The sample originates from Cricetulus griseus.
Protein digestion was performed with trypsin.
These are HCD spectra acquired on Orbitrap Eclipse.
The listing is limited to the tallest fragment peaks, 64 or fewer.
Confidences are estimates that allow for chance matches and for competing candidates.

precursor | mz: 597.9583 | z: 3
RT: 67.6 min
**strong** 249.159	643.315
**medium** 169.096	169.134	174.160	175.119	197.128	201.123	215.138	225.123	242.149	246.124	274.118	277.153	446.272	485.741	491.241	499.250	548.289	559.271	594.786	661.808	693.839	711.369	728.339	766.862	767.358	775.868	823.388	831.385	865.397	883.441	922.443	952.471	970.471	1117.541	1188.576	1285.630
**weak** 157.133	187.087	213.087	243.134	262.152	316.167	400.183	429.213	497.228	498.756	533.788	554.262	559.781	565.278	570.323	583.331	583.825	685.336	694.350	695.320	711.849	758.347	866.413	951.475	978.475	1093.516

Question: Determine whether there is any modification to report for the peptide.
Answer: No reportable modification.

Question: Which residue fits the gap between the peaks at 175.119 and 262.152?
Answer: The spacing comes out at 87.033. That corresponds to serine (S), residue mass 87.032.

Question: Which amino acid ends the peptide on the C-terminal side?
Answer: That is arginine (R).

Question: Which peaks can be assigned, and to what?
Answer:
  175.12 y1 +R
  262.15 y2 +S
  446.27 y4 +AL
  583.33 y5 +H
  883.44 y9
  970.47 y10 +S
  485.74 y10²⁺
  1117.54 y11 +F
  559.27 y11²⁺
  1188.58 y12 +A
  594.79 y12²⁺
  1285.63 y13 +P
  643.32 y13²⁺
  693.84 y14²⁺ +T
  277.15 b2 +YL
  866.41 y9-NH3
  952.47 y10-H2O
  685.34 y14-NH3²⁺
  249.16 a2
  169.10 int PA
  201.12 int LS
  215.14 int LE-CO
  225.12 int LE-H2O
  243.13 int LE
  316.17 int PAF

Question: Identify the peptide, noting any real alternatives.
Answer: YLETPAFSGDGAHALSR
How sure: 99%

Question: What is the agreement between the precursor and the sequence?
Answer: The deviation from the calculated m/z of 597.9602 is -3.2 ppm.

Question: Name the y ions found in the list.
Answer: y1, y2, y4, y5, y9, y10, y11, y12, y13 and y14.

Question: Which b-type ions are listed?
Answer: b2.

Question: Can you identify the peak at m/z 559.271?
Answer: The peak at m/z 559.271 comes from y11²⁺, that is, the last 11 residues (FSGDGAHALSR), charge 2+.